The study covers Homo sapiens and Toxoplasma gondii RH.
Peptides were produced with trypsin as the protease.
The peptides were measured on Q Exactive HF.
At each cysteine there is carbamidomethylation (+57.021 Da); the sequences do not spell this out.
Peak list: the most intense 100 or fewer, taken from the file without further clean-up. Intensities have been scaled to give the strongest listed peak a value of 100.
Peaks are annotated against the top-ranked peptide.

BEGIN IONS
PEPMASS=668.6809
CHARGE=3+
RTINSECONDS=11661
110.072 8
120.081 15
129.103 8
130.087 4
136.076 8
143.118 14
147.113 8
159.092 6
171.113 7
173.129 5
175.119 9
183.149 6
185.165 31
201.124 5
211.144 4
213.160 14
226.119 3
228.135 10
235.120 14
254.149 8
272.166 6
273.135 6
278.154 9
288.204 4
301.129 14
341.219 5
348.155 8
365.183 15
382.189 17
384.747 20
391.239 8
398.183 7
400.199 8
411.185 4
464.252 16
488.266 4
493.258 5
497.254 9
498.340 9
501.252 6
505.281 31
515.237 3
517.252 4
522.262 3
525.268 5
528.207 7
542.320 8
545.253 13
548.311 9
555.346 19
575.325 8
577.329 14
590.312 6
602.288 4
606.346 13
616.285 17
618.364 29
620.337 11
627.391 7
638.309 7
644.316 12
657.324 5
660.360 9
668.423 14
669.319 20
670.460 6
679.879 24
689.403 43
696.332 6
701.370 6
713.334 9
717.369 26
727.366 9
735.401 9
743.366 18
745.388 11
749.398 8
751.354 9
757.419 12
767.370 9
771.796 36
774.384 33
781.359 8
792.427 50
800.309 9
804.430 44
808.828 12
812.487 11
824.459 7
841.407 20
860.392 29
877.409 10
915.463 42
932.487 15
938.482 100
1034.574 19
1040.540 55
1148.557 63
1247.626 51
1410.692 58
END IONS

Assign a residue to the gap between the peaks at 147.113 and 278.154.
Between the peaks lies a gap of 131.041, matching methionine (M), for which the residue mass is 131.040.

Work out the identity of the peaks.
110.072,Imm-H
120.081,Imm-F
129.103,y1-H2O
130.087,y1-NH3
136.076,Imm-Y
147.113,y1
185.165,a2
213.160,b2
278.154,y2
341.219,int(INL)
382.189,int(FPH)
391.239,y3
398.183,int(PHY)
400.199,int(HYV)
497.254,int(PHYV)
505.281,y4
545.253,int(FPHY)
618.364,y5
689.403,y6
774.384,y13(2+)
804.430,y7
915.463,y8-NH3
932.487,y8
1148.557,y10
1247.626,y11
1410.692,y12

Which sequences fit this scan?
LVFPHYVTDQDAINLMK
Probability correct: 0.99
Could also be: -